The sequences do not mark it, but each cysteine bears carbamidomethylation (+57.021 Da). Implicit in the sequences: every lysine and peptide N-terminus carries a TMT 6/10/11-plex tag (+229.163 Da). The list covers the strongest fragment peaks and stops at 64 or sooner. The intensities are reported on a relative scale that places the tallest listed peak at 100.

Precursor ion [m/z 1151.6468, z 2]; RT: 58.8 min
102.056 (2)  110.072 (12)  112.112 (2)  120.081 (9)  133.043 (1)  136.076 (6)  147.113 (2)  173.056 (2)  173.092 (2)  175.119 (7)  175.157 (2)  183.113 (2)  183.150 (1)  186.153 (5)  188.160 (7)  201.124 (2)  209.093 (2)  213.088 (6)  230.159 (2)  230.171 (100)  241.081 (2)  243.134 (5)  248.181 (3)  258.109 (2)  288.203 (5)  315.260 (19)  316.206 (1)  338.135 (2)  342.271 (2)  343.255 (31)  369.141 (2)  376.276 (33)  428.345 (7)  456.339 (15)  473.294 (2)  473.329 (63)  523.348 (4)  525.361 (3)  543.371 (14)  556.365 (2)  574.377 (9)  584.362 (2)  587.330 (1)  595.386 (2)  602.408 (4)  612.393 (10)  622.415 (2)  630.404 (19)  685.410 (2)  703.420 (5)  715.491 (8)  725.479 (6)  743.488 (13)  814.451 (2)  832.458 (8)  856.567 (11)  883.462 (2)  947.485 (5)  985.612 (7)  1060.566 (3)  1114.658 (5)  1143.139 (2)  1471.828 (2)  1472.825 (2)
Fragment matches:
376.276	y1 +K
473.329	y2 +P
574.377	y3 +T
703.420	y4 +E
832.458	y5 +E
947.485	y6 +D
1060.566	y7 +L
343.255	b1 +L
456.339	b2 +L
543.371	b3 +S
630.404	b4 +S
743.488	b5 +I
856.567	b6 +L
985.612	b7 +E
1114.658	b8 +E
556.365	y3-H2O
685.410	y4-H2O
814.451	y5-H2O
525.361	b3-H2O
612.393	b4-H2O
725.479	b5-H2O
315.260	a1
428.345	a2
602.408	a4
715.491	a5
1143.139	precursor-NH3(2+)
183.113	int. LS-H2O
201.124	int. LS
243.134	int. LE
258.109	int. EQ
102.056	imm. E
230.171	whole tag
Proposed peptides:
1) LLSSILEEQLDEETPK (confidence 99%)
Molecular formula: C96[13C]8H174N20[15N]2O35; Explained intensity: 80%

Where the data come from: The analysed material came from Mus musculus. Recorded for this sample: strain: C57BL/6 background; material: tibialis anterior muscle; health: mixed: healthy and Duchenne muscular dystrophy models; multiplexed genotypes: wild type, mdx, mdx52 (3 mice each); fraction: IEF fraction 18. Digestion protease: trypsin. Spectra were recorded on Q Exactive using HCD fragmentation.